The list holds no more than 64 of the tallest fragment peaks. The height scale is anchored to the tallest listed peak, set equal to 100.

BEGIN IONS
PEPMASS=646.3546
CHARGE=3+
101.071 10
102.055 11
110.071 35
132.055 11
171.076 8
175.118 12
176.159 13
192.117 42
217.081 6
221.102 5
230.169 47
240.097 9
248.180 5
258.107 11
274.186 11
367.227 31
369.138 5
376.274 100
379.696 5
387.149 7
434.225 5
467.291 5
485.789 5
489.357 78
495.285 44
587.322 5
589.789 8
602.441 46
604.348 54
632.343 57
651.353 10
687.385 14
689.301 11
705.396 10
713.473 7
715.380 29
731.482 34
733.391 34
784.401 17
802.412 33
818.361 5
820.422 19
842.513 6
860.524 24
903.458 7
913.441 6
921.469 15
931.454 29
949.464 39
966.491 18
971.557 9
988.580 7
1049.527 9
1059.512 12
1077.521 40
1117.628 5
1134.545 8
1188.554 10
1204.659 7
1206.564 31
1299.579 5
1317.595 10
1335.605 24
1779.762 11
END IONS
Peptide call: (+229.16)-HQHTSEQEELIK(+229.16), 99%
Mods: a TMT 6/10/11-plex tag on the N-terminus and a TMT 6/10/11-plex tag on K12; Monoisotopic mass: 1936.0420 Da; Mass error: -0.0 ppm; Matched intensity: 81%; Bond coverage: 11 of 11; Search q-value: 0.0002; Organism: Nematostella vectensis
Ion assignments:
- y(1), 376.274
- y(2), 489.357
- y(3), 602.441
- y(4), 731.482
- y(5), 860.524
- y(6), 988.580
- y(7), 1117.628
- y(8), 1204.659
- b(1), 367.227
- b(2), 495.285
- b(3), 632.343
- b(4), 733.391
- b(5), 820.422
- b(6), 949.464
- b(7), 1077.521
- b(8), 1206.564
- b(9), 1335.605
- y(4)-H2O, 713.473
- y(5)-H2O, 842.513
- y(6)-NH3, 971.557
- y(6)-H2O^2, 485.789
- b(4)-H2O, 715.380
- b(5)-H2O, 802.412
- b(6)-H2O, 931.454
- b(7)-H2O, 1059.512
- b(8)-H2O, 1188.554
- b(9)-H2O, 1317.595
- a(2), 467.291
- a(3), 604.348
- a(4), 705.396
- a(6), 921.469
- a(7), 1049.527
- internal SE, 217.081
- internal EQ-H2O, 240.097
- internal EQ, 258.107
- internal EQE-H2O, 369.138
- internal EQE, 387.149
- imm(Q), 101.071
- imm(E), 102.055
- imm(H), 110.071
- whole tag, 230.169

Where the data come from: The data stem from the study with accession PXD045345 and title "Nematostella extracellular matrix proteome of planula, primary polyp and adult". The sample was obtained from Nematostella vectensis. Experimental condition: material: decellularized mesoglea (extracellular matrix). Protease used: trypsin. Tandem mass spectra were obtained on Q Exactive.